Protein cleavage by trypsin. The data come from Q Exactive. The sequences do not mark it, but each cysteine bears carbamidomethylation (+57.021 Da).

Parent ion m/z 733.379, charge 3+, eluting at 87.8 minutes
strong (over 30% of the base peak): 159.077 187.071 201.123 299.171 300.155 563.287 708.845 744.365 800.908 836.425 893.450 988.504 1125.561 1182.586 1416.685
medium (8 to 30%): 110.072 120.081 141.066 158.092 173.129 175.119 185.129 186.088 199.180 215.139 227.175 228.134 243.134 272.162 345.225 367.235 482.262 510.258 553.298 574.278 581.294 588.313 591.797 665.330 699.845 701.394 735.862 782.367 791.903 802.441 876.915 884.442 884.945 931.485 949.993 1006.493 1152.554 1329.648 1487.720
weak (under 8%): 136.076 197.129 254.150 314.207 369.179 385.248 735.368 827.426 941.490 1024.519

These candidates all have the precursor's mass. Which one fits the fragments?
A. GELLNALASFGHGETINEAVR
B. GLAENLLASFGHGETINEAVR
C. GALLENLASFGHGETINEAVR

Which one? A, GELLNALASFGHGETINEAVR.

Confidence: very strong
Peak identities: 988.504 y9, 187.071 b2, 300.155 b3, 744.365 y14^2+, 893.450 y17^2+, 1182.586 y11, 800.908 y15^2+, 563.287 y10^2+, 836.425 y16^2+, 159.077 a2, 1125.561 y10, 708.845 y13^2+, 299.171 internal-LNA, 1416.685 y13, 175.119 y1, 802.441 y7, 1487.720 y14, 949.993 y18^2+, 228.134 internal-LN, 665.330 y12^2+, 1329.648 y12, 931.485 y8, 186.088 internal-NA, 120.081 F immonium, 110.072 H immonium, 199.180 internal-LL-CO, 227.175 internal-LL, 588.313 y5, 272.162 a3, 591.797 y11^2+, 158.092 y1-NH3, 345.225 y3, 884.945 y17-H2O^2+ iso1, 243.134 internal-EL, 791.903 y15-H2O^2+, 699.845 y13-H2O^2+, 581.294 b6-NH3, 510.258 b5-NH3, 884.442 y17-H2O^2+, 185.129 internal-AL, 701.394 y6, 215.139 internal-TI, 827.426 y16-H2O^2+, 735.368 y14-H2O^2+, 197.129 internal-TI-H2O